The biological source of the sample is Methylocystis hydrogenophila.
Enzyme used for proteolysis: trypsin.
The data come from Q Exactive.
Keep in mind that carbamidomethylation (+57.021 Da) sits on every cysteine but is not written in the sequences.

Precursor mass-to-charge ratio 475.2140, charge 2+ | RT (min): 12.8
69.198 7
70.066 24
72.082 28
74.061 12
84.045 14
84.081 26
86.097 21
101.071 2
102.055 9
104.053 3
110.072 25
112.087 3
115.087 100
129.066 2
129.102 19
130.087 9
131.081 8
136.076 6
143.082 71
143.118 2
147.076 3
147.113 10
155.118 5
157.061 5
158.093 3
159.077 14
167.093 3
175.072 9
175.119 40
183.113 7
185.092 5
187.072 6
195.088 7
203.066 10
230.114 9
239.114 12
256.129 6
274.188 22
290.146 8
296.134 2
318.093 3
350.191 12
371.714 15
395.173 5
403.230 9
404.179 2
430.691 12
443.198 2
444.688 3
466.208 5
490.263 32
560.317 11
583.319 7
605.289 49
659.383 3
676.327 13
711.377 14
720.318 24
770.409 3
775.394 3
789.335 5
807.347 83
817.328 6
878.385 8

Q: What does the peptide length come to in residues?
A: Residue count: 9.

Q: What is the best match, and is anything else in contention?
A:
- AASDDSIDR, probability 0.99

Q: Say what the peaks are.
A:
mz,ion
175.119,y1
290.146,y2
403.230,y3
490.263,y4
605.289,y5
720.318,y6
807.347,y7
404.179,y7(2+)
878.385,y8
143.082,b2
230.114,b3
158.093,y1-17
789.335,y7-18
395.173,y7-18(2+)
430.691,y8-18(2+)
115.087,a2
466.208,precursor-18(2+)
131.081,int(AS-28)
159.077,int(AS)
175.072,int(SD-28)
203.066,int(SD)
318.093,int(SDD)
86.097,immonium L/I
112.087,immonium R-17